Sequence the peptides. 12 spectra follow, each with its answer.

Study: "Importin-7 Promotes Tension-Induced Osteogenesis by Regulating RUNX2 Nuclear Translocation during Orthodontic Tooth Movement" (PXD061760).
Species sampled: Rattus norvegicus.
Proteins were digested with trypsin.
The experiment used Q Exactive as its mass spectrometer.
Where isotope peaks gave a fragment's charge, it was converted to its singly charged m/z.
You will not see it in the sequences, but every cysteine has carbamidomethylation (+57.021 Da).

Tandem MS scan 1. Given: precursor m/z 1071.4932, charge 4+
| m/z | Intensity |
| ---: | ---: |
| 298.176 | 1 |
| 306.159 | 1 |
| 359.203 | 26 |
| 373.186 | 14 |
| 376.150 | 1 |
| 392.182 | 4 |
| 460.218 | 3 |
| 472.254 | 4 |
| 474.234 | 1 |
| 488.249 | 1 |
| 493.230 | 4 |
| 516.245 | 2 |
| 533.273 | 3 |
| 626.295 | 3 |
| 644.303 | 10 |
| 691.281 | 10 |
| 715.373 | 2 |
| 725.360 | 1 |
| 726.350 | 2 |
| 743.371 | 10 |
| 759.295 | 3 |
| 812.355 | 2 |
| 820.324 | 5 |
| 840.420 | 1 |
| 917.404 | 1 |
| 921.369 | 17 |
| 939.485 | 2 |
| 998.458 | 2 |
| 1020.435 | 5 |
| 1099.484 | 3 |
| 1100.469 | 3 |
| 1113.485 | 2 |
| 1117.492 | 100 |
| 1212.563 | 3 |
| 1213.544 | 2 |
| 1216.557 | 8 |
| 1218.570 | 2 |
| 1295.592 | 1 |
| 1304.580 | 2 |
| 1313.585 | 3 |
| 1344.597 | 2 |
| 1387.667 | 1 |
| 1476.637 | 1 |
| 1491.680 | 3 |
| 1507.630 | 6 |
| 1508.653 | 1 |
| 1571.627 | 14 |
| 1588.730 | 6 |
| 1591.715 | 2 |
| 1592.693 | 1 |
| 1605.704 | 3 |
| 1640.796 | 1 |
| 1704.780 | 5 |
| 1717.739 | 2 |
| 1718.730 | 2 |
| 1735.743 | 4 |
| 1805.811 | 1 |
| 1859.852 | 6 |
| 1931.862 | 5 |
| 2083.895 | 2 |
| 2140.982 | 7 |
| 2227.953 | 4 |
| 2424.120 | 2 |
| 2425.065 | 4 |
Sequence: VEYTPYEEGVHSVDVTYDGSPVPSSPFQVPVTEGCDPSR (0.99)
Calculated monoisotopic mass: 4281.9325 Da
Mass error: +2.6 ppm
Fragment matches:
m/z 298.18: PVT internal
m/z 359.20: y3
m/z 373.19: PFQ internal
m/z 392.18: b3
m/z 460.22: SPFQ internal
m/z 472.25: PFQV internal
m/z 474.23: y4
m/z 493.23: b4
m/z 516.25: PSSPF internal
m/z 644.30: PSSPFQ internal
m/z 691.28: y6
m/z 820.32: y7
m/z 921.37: y8
m/z 1020.44: y9
m/z 1099.48: y10-H2O
m/z 1100.47: y10-NH3
m/z 1117.49: y10
m/z 1212.56: b22(2+)
m/z 1216.56: y11
m/z 1295.59: b24-H2O(2+)
m/z 1304.58: b11
m/z 1344.60: y12
m/z 1491.68: y13
m/z 1588.73: y14
m/z 1605.70: b14
m/z 1704.78: b15
m/z 1805.81: b16
m/z 1859.85: y17
m/z 2083.90: b18
m/z 2227.95: b20
m/z 2424.12: b22

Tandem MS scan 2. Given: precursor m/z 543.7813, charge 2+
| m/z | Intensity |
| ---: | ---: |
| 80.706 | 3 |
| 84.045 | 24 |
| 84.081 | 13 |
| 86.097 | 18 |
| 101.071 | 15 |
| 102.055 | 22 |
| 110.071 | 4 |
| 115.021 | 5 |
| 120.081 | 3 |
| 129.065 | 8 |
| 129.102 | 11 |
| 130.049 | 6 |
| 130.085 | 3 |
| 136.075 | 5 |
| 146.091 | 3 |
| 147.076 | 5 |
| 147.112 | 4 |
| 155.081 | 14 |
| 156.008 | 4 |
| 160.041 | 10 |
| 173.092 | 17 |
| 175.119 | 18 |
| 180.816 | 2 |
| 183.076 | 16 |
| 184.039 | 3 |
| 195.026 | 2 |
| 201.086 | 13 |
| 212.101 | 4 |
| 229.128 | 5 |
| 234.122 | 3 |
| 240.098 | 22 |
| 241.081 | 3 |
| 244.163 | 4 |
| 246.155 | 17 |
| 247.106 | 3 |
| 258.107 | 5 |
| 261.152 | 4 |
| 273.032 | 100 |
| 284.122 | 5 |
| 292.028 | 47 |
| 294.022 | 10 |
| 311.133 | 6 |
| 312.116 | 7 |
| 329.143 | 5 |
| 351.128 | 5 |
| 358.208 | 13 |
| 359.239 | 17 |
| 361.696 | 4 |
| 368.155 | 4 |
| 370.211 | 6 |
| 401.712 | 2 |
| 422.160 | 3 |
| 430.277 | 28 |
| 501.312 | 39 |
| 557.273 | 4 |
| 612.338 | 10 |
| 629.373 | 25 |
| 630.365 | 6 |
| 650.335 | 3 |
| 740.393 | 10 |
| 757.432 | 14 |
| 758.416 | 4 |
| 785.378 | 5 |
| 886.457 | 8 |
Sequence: EAEQQAALAR (0.99)
Calculated monoisotopic mass: 1085.5465 Da
Mass error: +1.4 ppm
Fragment matches:
m/z 84.05: imm E-H2O
m/z 86.10: imm L/I
m/z 101.07: imm Q
m/z 102.06: a1
m/z 173.09: a2
m/z 175.12: y1
m/z 183.08: b2-H2O
m/z 201.09: b2
m/z 229.13: y2-NH3
m/z 246.16: y2
m/z 311.13: AEQ-H2O internal
m/z 312.12: b3-H2O
m/z 329.14: AEQ internal
m/z 359.24: y3
m/z 430.28: y4
m/z 501.31: y5
m/z 612.34: y6-NH3
m/z 629.37: y6
m/z 740.39: y7-NH3
m/z 757.43: y7

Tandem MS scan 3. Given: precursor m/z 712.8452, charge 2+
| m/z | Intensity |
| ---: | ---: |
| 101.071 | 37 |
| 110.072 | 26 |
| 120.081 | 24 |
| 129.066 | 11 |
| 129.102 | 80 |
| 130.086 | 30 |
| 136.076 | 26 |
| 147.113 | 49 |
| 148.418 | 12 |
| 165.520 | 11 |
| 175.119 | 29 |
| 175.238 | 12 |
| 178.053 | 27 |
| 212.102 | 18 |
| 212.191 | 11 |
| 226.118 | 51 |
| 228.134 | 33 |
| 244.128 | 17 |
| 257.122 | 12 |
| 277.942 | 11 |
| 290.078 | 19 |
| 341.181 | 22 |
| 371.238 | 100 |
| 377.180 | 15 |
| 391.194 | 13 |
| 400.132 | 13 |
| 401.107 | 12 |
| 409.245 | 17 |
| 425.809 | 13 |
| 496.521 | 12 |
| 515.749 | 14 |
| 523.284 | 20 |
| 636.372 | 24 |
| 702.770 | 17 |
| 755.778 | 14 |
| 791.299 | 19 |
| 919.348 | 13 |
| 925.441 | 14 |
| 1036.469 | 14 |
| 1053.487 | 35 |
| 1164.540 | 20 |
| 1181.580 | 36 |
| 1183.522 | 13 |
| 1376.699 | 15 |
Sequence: GSVQQCEINYVK (0.99)
Calculated monoisotopic mass: 1423.6766 Da
Mass error: -0.5 ppm
Fragment matches:
m/z 101.07: imm Q
m/z 129.10: y1-H2O
m/z 130.09: y1-NH3
m/z 136.08: imm Y
m/z 147.11: y1
m/z 226.12: b3-H2O
m/z 244.13: b3
m/z 377.18: NYV internal
m/z 391.19: INY internal
m/z 409.25: y3
m/z 523.28: y4
m/z 636.37: y5
m/z 925.44: y7
m/z 1036.47: y8-NH3
m/z 1053.49: y8
m/z 1164.54: y9-NH3
m/z 1181.58: y9

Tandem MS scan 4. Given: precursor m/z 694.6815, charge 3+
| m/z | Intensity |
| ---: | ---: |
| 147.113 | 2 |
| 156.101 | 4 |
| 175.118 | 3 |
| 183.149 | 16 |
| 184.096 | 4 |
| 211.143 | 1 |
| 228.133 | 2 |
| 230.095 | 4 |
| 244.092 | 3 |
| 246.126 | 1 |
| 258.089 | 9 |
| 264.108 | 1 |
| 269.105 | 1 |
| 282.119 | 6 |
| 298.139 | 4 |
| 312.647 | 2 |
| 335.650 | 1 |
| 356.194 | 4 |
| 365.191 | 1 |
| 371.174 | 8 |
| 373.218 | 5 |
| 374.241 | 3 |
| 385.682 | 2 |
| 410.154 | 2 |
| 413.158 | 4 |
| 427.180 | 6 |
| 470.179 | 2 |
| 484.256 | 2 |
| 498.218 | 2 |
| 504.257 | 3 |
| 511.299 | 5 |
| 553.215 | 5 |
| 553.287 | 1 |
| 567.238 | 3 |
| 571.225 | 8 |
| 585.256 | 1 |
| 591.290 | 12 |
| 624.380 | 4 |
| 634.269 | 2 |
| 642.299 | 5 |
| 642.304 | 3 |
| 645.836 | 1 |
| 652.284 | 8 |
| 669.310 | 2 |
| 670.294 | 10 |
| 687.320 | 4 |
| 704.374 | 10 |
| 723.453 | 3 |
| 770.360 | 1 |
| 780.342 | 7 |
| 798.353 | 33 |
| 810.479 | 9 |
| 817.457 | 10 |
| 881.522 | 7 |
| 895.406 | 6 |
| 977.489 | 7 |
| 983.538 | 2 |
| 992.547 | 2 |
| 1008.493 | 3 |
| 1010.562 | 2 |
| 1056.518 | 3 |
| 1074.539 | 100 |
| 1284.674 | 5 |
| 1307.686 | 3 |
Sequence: GSHMGTVQPIPCLLSMPTR (0.99)
Calculated monoisotopic mass: 2081.0220 Da
Mass error: +0.3 ppm
Fragment matches:
m/z 175.12: y1
m/z 183.15: PI-CO internal
m/z 211.14: PI internal
m/z 228.13: VQ internal
m/z 230.10: PC-CO internal
m/z 258.09: PC internal
m/z 264.11: b3-H2O
m/z 269.11: HM internal
m/z 282.12: b3
m/z 335.65: b7(2+)
m/z 356.19: y3-NH3
m/z 371.17: IPC internal
m/z 373.22: y3
m/z 413.16: b4
m/z 470.18: b5
m/z 484.26: IPCL internal
m/z 504.26: y4
m/z 553.22: b6-H2O
m/z 571.23: b6
m/z 591.29: y5
m/z 642.30: a7
m/z 652.28: b7-H2O
m/z 670.29: b7
m/z 704.37: y6
m/z 770.36: a8
m/z 780.34: b8-H2O
m/z 798.35: b8
m/z 817.46: y7
m/z 895.41: b9
m/z 977.49: y8
m/z 1008.49: b10
m/z 1074.54: y9
m/z 1284.67: y11

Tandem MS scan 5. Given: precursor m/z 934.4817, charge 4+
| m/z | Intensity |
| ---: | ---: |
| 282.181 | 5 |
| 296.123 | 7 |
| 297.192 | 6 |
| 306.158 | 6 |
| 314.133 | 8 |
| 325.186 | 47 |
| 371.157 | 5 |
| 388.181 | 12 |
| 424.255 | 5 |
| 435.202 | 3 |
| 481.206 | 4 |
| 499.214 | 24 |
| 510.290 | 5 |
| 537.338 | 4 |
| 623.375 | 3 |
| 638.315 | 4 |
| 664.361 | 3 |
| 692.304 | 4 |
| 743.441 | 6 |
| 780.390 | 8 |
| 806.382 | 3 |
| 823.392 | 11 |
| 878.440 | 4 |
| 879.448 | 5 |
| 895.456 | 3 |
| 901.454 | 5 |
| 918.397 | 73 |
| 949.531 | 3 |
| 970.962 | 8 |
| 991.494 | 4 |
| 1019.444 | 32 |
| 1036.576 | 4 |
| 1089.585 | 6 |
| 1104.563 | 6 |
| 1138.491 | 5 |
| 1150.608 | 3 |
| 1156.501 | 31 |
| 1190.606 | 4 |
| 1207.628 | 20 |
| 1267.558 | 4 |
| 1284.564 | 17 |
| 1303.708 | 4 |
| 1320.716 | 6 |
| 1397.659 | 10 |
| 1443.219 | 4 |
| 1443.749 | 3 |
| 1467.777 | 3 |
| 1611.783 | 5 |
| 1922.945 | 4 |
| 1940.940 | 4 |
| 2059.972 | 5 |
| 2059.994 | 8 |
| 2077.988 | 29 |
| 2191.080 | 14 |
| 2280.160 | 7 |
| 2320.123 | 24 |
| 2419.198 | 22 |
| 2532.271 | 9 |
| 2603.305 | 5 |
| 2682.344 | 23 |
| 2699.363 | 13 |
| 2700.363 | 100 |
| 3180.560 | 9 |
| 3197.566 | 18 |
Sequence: VIPNLPSEGQPALVEIHSLETLLQHTPEQEEMR (0.99)
Calculated monoisotopic mass: 3733.8985 Da
Mass error: -0.2 ppm
Fragment matches:
m/z 282.18: PAL internal
m/z 296.12: PSE-H2O internal
m/z 306.16: y2
m/z 314.13: PSE internal
m/z 325.19: IPN internal
m/z 371.16: PSEG internal
m/z 424.26: b4
m/z 435.20: y3
m/z 499.21: PSEGQ internal
m/z 510.29: PALVE internal
m/z 537.34: b5
m/z 623.38: PALVEI internal
m/z 638.32: PNLPSE internal
m/z 692.30: y5
m/z 806.38: y13(2+)
m/z 918.40: y7
m/z 970.96: y16(2+)
m/z 1019.44: y8
m/z 1104.56: y29(3+)
m/z 1138.49: y9-H2O
m/z 1156.50: y9
m/z 1284.56: y10
m/z 1397.66: y11
m/z 1443.22: y25(2+)
m/z 1611.78: y13
m/z 1922.95: y16-H2O
m/z 1940.94: y16
m/z 2059.99: y17-H2O
m/z 2077.99: y17
m/z 2191.08: y18
m/z 2320.12: y19
m/z 2419.20: y20
m/z 2532.27: y21
m/z 2603.31: y22
m/z 2682.34: y23-H2O
m/z 2700.36: y23
m/z 3180.56: y28-H2O

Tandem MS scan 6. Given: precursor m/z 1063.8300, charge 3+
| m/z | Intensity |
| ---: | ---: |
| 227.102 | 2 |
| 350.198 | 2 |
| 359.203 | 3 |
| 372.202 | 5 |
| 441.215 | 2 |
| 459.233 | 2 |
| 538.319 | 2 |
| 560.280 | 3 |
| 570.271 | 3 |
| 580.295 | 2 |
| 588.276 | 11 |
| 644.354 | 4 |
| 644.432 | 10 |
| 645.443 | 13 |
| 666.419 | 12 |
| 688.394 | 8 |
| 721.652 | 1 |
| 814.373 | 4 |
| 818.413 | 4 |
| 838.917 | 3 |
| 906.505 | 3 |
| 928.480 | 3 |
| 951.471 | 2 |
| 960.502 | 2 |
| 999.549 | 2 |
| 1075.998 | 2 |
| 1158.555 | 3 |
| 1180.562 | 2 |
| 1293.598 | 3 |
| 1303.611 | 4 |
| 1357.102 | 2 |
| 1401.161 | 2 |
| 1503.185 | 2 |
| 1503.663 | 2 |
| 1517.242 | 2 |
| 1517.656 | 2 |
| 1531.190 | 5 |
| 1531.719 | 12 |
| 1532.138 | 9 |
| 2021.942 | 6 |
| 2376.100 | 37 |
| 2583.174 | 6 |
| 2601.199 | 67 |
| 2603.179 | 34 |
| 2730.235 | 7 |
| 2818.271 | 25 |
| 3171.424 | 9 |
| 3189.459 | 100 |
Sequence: KGWSEPEPEQSEEFGGGTVTQTESPRPSR (0.90)
Calculated monoisotopic mass: 3188.4647 Da
Mass error: +1.1 ppm
Fragment matches:
m/z 350.20: y6(2+)
m/z 359.20: y3
m/z 372.20: b3
m/z 459.23: b4
m/z 560.28: a5
m/z 570.27: b5-H2O
m/z 588.28: b5
m/z 814.37: b7
m/z 838.92: y16(2+)
m/z 1531.19: y28(2+)
m/z 2021.94: y19
m/z 2376.10: y22
m/z 2818.27: y26
m/z 3189.46: p

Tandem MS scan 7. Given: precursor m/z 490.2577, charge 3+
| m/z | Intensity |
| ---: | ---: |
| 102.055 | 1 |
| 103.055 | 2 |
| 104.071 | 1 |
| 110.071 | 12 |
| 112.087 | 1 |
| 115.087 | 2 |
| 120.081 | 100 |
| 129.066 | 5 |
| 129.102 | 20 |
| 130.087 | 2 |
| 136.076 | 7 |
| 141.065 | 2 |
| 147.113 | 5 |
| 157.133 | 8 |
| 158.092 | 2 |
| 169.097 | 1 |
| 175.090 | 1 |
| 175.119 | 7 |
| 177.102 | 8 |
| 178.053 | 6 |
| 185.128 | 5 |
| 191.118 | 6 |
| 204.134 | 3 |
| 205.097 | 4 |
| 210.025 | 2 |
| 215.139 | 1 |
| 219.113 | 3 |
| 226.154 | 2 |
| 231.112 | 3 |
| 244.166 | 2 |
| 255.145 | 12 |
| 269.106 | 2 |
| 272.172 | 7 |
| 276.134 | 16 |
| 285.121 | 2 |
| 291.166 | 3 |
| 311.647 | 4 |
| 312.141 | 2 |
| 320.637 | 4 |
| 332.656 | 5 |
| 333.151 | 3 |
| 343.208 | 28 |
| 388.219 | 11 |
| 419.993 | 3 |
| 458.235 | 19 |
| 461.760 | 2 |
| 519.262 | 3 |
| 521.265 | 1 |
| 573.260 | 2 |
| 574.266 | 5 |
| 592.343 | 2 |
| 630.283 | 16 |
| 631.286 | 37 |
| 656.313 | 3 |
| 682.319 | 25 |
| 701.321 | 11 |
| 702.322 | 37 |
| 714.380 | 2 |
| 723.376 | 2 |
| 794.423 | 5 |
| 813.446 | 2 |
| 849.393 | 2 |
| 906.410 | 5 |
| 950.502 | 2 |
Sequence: KGEITGQVHMPSGK (0.90)
Calculated monoisotopic mass: 1467.7504 Da
Mass error: +0.6 ppm
Fragment matches:
m/z 102.06: imm E
m/z 110.07: imm H
m/z 129.10: y1-H2O
m/z 130.09: y1-NH3
m/z 147.11: y1
m/z 169.10: b2-NH3
m/z 204.13: y2
m/z 291.17: y3
m/z 388.22: y4
m/z 519.26: y5
m/z 521.27: y10(2+)
m/z 656.31: y6
m/z 714.38: b7
m/z 813.45: b8
m/z 950.50: b9

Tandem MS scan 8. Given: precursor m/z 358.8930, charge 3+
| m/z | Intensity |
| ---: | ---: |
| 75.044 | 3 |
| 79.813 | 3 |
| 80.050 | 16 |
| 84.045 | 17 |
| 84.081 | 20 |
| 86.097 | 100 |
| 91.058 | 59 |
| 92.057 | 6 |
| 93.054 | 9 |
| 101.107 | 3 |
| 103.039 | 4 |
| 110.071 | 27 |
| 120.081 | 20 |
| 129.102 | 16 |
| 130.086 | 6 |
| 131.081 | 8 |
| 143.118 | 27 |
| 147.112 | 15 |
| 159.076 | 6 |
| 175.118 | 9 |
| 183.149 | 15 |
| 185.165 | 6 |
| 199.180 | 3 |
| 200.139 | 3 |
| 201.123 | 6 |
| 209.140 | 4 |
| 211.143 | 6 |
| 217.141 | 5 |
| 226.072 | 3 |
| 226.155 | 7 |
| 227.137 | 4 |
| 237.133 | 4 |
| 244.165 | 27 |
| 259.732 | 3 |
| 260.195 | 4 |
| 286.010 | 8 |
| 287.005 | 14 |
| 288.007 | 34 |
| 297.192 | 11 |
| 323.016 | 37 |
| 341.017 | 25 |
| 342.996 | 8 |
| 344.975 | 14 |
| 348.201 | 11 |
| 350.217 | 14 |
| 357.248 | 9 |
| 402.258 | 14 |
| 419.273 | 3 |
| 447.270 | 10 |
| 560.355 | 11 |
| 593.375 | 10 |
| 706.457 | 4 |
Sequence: TGIPLHVLPK (0.99)
Calculated monoisotopic mass: 1073.6597 Da
Mass error: -2.4 ppm
Fragment matches:
m/z 84.08: imm K-NH3
m/z 86.10: imm L/I
m/z 101.11: imm K
m/z 110.07: imm H
m/z 129.10: y1-H2O
m/z 130.09: y1-NH3
m/z 131.08: a2
m/z 147.11: y1
m/z 159.08: b2
m/z 226.16: y2-H2O
m/z 227.14: y2-NH3
m/z 244.17: y2
m/z 297.19: y5(2+)
m/z 348.20: PLH internal
m/z 350.22: LHV internal
m/z 357.25: y3
m/z 402.26: y7(2+)
m/z 447.27: PLHV internal
m/z 560.36: PLHVL internal
m/z 593.38: y5
m/z 706.46: y6

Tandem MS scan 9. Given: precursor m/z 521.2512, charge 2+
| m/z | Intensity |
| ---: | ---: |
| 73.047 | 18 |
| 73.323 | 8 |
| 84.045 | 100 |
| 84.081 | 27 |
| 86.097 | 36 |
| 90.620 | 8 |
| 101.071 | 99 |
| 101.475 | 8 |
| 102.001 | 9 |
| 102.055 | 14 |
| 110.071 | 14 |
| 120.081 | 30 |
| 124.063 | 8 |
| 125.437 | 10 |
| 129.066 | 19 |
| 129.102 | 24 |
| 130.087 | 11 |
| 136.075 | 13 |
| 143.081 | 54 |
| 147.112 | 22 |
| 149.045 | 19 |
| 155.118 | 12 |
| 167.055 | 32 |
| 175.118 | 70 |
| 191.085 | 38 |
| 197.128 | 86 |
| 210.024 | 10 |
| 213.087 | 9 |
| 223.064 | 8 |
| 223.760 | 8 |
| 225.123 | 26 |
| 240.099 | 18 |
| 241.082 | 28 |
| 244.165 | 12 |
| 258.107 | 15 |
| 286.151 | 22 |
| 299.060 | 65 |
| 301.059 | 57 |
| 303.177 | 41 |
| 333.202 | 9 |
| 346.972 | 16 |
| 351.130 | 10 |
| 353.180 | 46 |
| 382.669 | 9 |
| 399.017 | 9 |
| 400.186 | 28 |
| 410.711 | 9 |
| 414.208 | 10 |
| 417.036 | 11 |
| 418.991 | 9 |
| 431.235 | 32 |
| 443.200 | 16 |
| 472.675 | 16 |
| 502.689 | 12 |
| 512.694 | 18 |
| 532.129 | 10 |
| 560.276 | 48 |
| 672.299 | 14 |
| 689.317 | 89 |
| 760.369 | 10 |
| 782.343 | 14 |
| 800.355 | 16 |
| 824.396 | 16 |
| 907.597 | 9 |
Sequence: [-17.0265]-QLQEEQQR (0.99)
Calculated monoisotopic mass: 1040.4887 Da
Mass error: -0.8 ppm
Fragment matches:
m/z 84.05: a1
m/z 86.10: imm L/I
m/z 101.07: imm Q
m/z 102.06: imm E
m/z 175.12: y1
m/z 197.13: a2
m/z 225.12: b2
m/z 240.10: QE-H2O internal
m/z 258.11: QE internal
m/z 286.15: y2-NH3
m/z 303.18: y2
m/z 353.18: b3
m/z 400.19: y6-H2O(2+)
m/z 414.21: y3-NH3
m/z 431.24: y3
m/z 560.28: y4
m/z 672.30: y5-NH3
m/z 689.32: y5
m/z 800.36: y6-NH3

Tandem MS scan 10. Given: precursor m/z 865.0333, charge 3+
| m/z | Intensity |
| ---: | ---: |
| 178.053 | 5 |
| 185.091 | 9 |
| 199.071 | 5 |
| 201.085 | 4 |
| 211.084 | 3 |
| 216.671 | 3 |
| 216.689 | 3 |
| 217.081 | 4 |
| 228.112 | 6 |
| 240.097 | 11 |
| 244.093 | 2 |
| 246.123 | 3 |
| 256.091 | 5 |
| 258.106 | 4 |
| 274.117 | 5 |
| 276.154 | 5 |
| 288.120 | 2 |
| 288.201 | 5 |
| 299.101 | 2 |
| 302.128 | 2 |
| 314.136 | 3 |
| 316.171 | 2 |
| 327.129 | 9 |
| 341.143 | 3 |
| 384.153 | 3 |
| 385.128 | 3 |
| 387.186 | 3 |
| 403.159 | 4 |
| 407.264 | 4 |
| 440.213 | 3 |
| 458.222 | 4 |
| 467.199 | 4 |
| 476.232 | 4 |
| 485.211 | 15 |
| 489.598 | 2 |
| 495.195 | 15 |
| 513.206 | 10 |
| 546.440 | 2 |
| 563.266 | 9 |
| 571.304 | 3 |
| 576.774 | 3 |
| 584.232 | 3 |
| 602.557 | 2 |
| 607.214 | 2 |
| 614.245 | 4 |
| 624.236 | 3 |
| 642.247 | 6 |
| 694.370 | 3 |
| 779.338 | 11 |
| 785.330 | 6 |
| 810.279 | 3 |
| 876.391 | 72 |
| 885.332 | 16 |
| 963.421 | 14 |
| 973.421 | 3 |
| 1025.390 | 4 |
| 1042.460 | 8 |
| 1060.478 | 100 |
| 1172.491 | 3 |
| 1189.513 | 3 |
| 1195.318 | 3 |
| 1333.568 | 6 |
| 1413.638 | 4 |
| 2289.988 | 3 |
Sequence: QQSWENEGTAEGSEPSPSESAEEK (0.90)
Calculated monoisotopic mass: 2592.0736 Da
Mass error: +1.7 ppm
Fragment matches:
m/z 185.09: PS internal
m/z 199.07: SE-H2O internal
m/z 201.09: AE internal
m/z 217.08: SE internal
m/z 240.10: b2-NH3
m/z 244.09: EN internal
m/z 246.12: SW-CO internal
m/z 258.11: AEG internal
m/z 274.12: SW internal
m/z 276.15: y2
m/z 288.12: EGT internal
m/z 314.14: SEP internal
m/z 327.13: b3-NH3
m/z 387.19: y3-H2O
m/z 403.16: SWE internal
m/z 458.22: y4-H2O
m/z 476.23: y4
m/z 513.21: b4-NH3
m/z 563.27: y5
m/z 642.25: b5-NH3
m/z 779.34: y7
m/z 876.39: y8
m/z 885.33: b7-NH3
m/z 963.42: y9
m/z 1042.46: y10-H2O
m/z 1060.48: y10
m/z 1172.49: y11-NH3
m/z 1189.51: y11
m/z 1333.57: y13

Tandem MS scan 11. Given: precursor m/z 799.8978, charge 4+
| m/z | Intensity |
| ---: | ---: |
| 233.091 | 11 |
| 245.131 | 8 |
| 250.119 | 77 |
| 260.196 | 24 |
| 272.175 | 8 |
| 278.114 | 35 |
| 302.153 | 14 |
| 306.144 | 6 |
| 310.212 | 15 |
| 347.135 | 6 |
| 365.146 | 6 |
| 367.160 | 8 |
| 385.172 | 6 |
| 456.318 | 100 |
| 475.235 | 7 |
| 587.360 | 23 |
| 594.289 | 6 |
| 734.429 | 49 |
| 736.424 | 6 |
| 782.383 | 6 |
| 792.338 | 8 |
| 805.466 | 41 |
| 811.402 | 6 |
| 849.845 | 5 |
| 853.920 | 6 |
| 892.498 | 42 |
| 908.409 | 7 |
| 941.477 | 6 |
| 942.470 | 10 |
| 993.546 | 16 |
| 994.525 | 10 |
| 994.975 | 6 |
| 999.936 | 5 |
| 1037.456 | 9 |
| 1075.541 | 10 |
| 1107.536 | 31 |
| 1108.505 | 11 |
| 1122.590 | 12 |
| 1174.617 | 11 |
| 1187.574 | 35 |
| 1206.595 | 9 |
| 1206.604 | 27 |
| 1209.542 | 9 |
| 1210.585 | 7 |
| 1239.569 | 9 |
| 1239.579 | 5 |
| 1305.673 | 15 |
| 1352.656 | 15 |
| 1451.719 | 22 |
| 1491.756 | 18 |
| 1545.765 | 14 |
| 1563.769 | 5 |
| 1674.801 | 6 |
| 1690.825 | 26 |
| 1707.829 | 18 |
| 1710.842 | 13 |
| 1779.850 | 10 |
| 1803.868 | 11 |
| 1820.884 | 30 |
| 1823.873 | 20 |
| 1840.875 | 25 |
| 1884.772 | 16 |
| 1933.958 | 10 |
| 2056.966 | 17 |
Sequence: NYSEGLTVHTHIVSTSNFSETSAFMPVLK (0.99)
Calculated monoisotopic mass: 3195.5547 Da
Mass error: +2.3 ppm
Fragment matches:
m/z 250.12: a2
m/z 260.20: y2
m/z 278.11: b2
m/z 306.14: SAF internal
m/z 310.21: PVL internal
m/z 347.14: b3-H2O
m/z 365.15: b3
m/z 456.32: y4
m/z 475.24: FMPV internal
m/z 587.36: y5
m/z 734.43: y6
m/z 805.47: y7
m/z 892.50: y8
m/z 993.55: y9
m/z 1122.59: y10
m/z 1239.58: b11
m/z 1352.66: b12
m/z 1451.72: b13
m/z 1823.87: b17-NH3
m/z 1840.88: b17
m/z 2056.97: b19-H2O

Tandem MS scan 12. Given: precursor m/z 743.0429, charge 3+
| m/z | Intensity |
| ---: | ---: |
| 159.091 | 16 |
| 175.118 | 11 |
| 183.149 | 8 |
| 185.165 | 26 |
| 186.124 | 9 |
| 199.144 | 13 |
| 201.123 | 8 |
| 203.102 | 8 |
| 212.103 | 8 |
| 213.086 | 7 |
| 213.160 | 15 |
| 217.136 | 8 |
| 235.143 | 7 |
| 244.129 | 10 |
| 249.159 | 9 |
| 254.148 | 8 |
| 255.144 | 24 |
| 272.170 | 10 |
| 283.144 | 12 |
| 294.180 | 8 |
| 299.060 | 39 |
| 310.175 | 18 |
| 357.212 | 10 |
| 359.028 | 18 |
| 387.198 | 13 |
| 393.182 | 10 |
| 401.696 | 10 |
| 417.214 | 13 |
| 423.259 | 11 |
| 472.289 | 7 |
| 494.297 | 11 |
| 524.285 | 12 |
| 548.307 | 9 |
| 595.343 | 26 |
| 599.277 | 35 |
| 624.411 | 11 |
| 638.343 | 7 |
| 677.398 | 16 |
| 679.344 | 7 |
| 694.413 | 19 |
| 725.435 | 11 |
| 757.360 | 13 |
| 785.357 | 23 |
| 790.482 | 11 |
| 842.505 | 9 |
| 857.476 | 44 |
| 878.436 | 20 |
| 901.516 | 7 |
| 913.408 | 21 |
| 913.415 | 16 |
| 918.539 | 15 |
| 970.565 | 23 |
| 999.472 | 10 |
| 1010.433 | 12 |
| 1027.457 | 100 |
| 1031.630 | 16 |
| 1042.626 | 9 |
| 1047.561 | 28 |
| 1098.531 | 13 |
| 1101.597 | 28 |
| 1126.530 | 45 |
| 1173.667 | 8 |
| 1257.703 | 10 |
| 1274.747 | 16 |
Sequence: TERPDWQNVMLYVTAIYK (0.99)
Calculated monoisotopic mass: 2226.1143 Da
Mass error: -3.3 ppm
Fragment matches:
m/z 159.09: imm W
m/z 201.12: VT internal
m/z 203.10: a2
m/z 213.09: b2-H2O
m/z 310.18: y2
m/z 387.20: b3
m/z 393.18: b6(2+)
m/z 423.26: y3
m/z 494.30: y4
m/z 595.34: y5
m/z 599.28: b5
m/z 694.41: y6
m/z 757.36: a6
m/z 785.36: b6
m/z 857.48: y7
m/z 913.42: b7
m/z 970.57: y8
m/z 1010.43: b8-NH3
m/z 1027.46: b8
m/z 1098.53: a9
m/z 1101.60: y9
m/z 1126.53: b9